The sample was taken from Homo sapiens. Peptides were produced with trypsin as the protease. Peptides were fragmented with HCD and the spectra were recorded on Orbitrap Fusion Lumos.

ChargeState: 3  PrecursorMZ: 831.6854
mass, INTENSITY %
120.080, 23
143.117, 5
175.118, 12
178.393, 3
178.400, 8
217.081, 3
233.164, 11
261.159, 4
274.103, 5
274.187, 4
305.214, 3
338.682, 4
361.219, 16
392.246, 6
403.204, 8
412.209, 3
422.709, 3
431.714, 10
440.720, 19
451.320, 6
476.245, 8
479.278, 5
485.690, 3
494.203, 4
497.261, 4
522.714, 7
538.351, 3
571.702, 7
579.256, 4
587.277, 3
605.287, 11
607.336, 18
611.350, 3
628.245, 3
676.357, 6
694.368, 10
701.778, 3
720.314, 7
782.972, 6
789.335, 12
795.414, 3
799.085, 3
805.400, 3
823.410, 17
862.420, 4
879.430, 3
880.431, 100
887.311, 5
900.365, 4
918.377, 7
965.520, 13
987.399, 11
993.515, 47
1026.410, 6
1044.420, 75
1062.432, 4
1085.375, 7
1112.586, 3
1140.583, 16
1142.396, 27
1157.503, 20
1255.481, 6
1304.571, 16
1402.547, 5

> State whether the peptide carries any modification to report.
Yep: a TMTpro tag on the N-terminus, phosphorylation on S11 and phosphorylation on S13.

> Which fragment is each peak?
y1 +R	175.118
y2 +V	274.187
y3 +S	361.219
y4 +D	476.245
y5 +E	605.287
y6 +D	720.314
y7 +S(+79.97)	887.311
b1 +(+304.21)-S	392.246
b2 +S	479.278
b3 +Q	607.336
b4 +S	694.368
b5 +E	823.410
b6 +G	880.431
b7 +I	993.515
b8 +F	1140.583
y5-H2O	587.277
y7-H3PO4	789.335
y8-H3PO4	918.377
y9-H3PO4	1085.375
y10-H3PO4	1142.396
y10-H3PO4(2+)	571.702
y11-H3PO4	1255.481
y11-H3PO4(2+)	628.245
y12-H3PO4	1402.547
y12-H3PO4(2+)	701.778
b4-H2O	676.357
b5-H2O	805.400
b6-H2O	862.420
a5	795.414
a7	965.520
a8	1112.586
int. SE	217.081
int. IF-CO	233.164
int. IF	261.159
int. SEG	274.103
immonium F	120.080
whole tag	305.214

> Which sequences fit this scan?
(+304.21)-SSQSEGIFLGS(+79.97)ES(+79.97)DEDSVR
Estimated confidence: 99%

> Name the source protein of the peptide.
Histone-lysine N-methyltransferase SETD2 (SETD2, Q9BYW2), residues 311 to 329.